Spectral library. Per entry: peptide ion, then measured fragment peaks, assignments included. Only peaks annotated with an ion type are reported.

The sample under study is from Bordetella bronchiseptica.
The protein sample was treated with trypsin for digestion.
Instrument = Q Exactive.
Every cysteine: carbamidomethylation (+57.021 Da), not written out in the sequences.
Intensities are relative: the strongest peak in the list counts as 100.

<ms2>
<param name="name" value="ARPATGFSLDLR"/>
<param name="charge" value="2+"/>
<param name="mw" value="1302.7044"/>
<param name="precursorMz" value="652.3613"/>
<moz>112.087 120.081 141.102 158.092 169.098 173.129 175.119 183.113 201.124 211.119 228.146 230.113 270.144 271.176 288.203 480.252 538.788 788.409 807.428 908.491 1016.514 1076.576</moz>
<intensity>6 20 8 8 12 8 39 3 7 43 16 3 4 6 100 3 3 4 4 3 39 17</intensity>
<ion>"immonium R-NH3" "immonium F" "int. PA-CO" "y1-NH3" "int. PA" "int. SL-CO" "y1" "int. SL-H2O" "int. SL" "b2-NH3" "b2" "int. ATG" "int. PAT" "y2-NH3" "y2" "b5-NH3" "y10++" "b8" "y7" "y8" "b10" "y10"</ion>
</ms2>
Conf.: almost certain

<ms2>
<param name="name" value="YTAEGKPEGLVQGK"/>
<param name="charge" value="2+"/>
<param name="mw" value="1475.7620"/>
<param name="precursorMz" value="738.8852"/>
<moz>101.071 102.055 129.103 130.086 136.076 145.097 147.113 173.092 183.076 186.088 186.124 201.087 204.135 237.123 247.108 258.108 265.118 284.124 302.134 314.181 315.166 318.145 332.193 336.153 397.209 431.261 465.198 496.278 504.213 601.368 624.334 809.449 827.463 1012.576 1141.622</moz>
<intensity>11 7 100 11 41 8 18 17 10 7 40 9 26 29 28 8 19 12 8 13 26 26 19 7 11 11 7 8 6 9 6 6 56 9 7</intensity>
<ion>"immonium Q" "immonium E" "y1-H2O" "y1-NH3" "immonium Y" "int. TA-CO" "y1" "int. TA" "int. AE-H2O" "int. QG" "y2-H2O" "int. AE" "y2" "a2" "b2-H2O" "int. AEG" "b2" "int. PEG" "int. TAE" "y3-H2O" "y3-NH3" "b3-H2O" "y3" "b3" "int. PEGL" "y4" "b4" "int. PEGLV" "b5-H2O" "y6" "int. PEGLVQ" "y8-H2O" "y8" "y10" "y11"</ion>
</ms2>
Conf.: almost certain

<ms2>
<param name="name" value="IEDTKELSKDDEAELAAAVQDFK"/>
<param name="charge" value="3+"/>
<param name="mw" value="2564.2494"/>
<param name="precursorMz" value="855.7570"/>
<moz>101.071 102.056 115.086 120.081 129.102 130.087 143.081 143.118 147.113 157.133 171.113 183.113 185.127 201.087 201.123 214.118 215.139 216.134 217.081 228.134 230.150 242.149 243.133 244.092 294.181 313.187 316.113 327.202 343.161 358.162 409.208 414.198 459.207 519.258 520.240 537.264 580.293 587.302 636.336 698.329 707.372 716.346 778.408 802.362 829.430 849.445 916.466 962.530 981.478 1091.566 1162.599 1274.595 1474.674</moz>
<intensity>10 25 7 43 100 25 11 14 47 7 11 7 11 15 17 11 75 6 15 16 8 19 67 16 65 11 7 6 16 21 31 11 12 7 15 33 7 9 21 10 37 17 70 10 18 99 11 40 8 26 19 9 7</intensity>
<ion>"immonium Q" "immonium E" "int. AA-CO" "immonium F" "y1-H2O" "y1-NH3" "int. AA" "int. AV-CO" "y1" "int. LA-CO" "int. AV" "int. LS-H2O" "int. LA" "int. EA" "int. LS" "int. AAA" "a2" "int. SK" "int. DT" "int. VQ" "int. TK" "int. AAV" "b2" "int. QD" "y2" "int. AAAV" "int. DEA" "int. LAAA" "int. VQD" "b3" "y3" "int. AVQD" "b4" "y4-H2O" "y4-NH3" "y4" "b10++" "b5" "y5" "b6-H2O" "y6" "b6" "y7" "b14++" "b7" "y8" "b8" "y9" "y18-NH3++" "y10" "y11" "b11" "b13"</ion>
</ms2>
Conf.: almost certain

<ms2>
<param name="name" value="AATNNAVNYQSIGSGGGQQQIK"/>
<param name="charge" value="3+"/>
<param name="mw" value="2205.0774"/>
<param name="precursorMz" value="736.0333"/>
<moz>101.072 115.087 129.102 130.086 136.076 143.082 143.118 145.061 147.113 158.092 171.113 173.128 186.088 198.088 201.123 214.118 216.098 226.119 229.095 242.150 250.118 257.123 260.196 278.114 285.154 292.129 300.130 358.172 371.230 388.257 401.177 455.188 472.217 516.315 525.240 526.226 543.251 624.306 625.299 701.393 738.358 739.341 756.373 758.414 815.437 832.419 902.456 919.429 941.481 959.493 1159.614</moz>
<intensity>41 23 36 20 100 35 18 8 37 8 13 20 16 16 12 12 16 10 7 14 13 6 8 9 6 15 14 8 7 8 15 10 9 12 6 16 15 7 10 8 8 7 9 16 30 11 16 13 8 69 8</intensity>
<ion>"immonium Q" "a2" "y1-H2O" "y1-NH3" "immonium Y" "b2" "int. AV-CO" "int. GS" "y1" "int. NA-CO" "int. AV" "int. SI-CO" "int. NA" "int. TN-H2O" "int. SI" "int. VN" "int. TN" "b3-H2O" "int. NN" "int. QI" "int. NY-CO" "int. QQ" "y2" "int. NY" "int. NAV" "int. YQ" "int. NNA" "b4" "y3-NH3" "y3" "int. ATNN" "b5-NH3" "b5" "y4" "b6-H2O" "b6-NH3" "b6" "b7-H2O" "b7-NH3" "y6" "b8-H2O" "b8-NH3" "b8" "y7" "y8" "y16++" "y9" "b9" "y10-H2O" "y10" "y12"</ion>
</ms2>
Conf.: almost certain